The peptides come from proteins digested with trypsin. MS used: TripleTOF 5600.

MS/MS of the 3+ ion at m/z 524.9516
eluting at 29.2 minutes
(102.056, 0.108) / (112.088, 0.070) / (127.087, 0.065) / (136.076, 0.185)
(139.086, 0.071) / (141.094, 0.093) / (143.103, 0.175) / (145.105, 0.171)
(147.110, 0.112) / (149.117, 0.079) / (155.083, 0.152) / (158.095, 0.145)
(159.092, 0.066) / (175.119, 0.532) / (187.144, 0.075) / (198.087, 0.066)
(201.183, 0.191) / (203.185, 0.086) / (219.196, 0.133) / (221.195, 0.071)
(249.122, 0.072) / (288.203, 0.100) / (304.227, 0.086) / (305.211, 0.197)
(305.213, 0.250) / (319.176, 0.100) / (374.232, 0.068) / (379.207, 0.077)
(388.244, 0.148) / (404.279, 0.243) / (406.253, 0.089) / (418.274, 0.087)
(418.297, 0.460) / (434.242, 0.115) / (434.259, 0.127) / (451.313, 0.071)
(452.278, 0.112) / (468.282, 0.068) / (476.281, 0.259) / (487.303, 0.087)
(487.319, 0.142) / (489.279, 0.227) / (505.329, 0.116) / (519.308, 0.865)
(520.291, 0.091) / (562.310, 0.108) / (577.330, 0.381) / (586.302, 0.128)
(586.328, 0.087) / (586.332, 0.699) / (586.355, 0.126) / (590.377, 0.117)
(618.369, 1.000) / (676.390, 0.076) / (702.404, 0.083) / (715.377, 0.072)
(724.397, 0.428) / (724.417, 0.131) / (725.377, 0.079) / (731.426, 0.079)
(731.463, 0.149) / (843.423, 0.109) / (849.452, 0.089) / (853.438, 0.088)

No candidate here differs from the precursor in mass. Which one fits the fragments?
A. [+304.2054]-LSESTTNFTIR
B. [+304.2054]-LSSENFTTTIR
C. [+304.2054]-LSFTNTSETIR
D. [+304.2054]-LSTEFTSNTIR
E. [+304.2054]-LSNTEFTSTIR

[+304.2054]-LSNTEFTSTIR, candidate E.

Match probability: 99%
Annotation:
* 102.056 = immonium E
* 112.088 = immonium R-NH3
* 175.119 = y1
* 288.203 = y2
* 305.211 = intact tag
* 418.297 = b1
* 476.281 = y4
* 487.319 = b2-H2O
* 505.329 = b2
* 577.330 = y5
* 702.404 = b4-H2O
* 724.397 = y6
* 849.452 = b5
* 853.438 = y7